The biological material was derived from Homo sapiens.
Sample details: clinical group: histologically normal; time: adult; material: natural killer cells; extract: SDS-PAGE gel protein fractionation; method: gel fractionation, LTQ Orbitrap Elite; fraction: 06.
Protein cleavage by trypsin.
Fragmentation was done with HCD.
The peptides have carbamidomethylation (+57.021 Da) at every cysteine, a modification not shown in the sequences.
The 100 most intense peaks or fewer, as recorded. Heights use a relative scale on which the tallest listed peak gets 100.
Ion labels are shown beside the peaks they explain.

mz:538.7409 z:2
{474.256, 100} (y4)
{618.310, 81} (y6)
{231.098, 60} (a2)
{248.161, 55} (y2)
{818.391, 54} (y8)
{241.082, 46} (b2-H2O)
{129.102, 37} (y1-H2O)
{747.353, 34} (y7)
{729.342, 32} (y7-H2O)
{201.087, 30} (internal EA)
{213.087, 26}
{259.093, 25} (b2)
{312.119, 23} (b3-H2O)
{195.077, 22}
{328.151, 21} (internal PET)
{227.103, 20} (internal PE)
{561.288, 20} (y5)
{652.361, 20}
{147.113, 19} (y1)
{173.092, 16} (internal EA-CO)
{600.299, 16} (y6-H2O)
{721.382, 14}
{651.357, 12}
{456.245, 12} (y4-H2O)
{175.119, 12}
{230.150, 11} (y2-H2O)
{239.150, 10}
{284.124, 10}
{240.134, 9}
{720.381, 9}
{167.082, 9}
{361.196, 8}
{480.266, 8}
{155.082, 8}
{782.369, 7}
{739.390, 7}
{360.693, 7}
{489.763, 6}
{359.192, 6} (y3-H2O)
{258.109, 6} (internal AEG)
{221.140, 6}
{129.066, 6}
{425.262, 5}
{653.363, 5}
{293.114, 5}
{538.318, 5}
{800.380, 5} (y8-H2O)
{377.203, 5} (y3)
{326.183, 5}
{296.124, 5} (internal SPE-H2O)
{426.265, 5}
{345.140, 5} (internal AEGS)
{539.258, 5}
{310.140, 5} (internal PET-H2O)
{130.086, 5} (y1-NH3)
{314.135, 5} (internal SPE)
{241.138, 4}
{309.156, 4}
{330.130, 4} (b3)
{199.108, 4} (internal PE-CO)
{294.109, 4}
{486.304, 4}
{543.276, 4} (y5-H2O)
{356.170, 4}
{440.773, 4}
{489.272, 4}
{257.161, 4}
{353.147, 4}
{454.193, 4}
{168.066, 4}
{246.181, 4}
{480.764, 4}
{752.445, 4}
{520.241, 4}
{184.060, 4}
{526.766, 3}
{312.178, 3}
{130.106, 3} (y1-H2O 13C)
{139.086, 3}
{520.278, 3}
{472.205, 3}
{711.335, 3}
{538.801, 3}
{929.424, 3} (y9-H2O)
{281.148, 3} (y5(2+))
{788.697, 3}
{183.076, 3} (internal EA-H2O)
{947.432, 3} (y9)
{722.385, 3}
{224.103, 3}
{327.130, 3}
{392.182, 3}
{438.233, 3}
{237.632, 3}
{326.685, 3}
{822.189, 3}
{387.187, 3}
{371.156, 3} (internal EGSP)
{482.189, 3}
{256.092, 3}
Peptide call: EEAEGSPETK
Assignment confidence: near certain
Modified residues: none
Precursor mass error: +0.3 ppm
Matched intensity: 68%
Bonds covered: 9 of 9
Protein match: Rho GTPase-activating protein 30 (ARHGAP30, Q7Z6I6)
Location: 673-682
Precursor neutral mass: 1075.467 Da
Residues whose order the peaks leave open: none